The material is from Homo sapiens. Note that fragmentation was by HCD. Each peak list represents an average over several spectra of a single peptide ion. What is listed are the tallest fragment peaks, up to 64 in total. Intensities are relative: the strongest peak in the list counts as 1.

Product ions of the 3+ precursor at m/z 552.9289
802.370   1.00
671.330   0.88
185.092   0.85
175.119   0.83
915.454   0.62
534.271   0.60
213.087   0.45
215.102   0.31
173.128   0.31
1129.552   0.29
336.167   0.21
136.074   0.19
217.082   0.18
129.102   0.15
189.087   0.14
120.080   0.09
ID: DPDTVDVIMHMLDR
Conf.: near certain
Calculated monoisotopic mass: 1655.7647 Da
Share of listed intensity explained: 90%
Bond coverage: 7 of 13
Source protein: Filaggrin-2 (FLG2, Q5D862)
Assigned peaks:
175.119	y1
534.271	y4
671.330	y5
336.167	y5++
802.370	y6
915.454	y7
1129.552	y9
213.087	b2
185.092	a2
189.087	DT-CO internal
215.102	VD internal
217.082	DT internal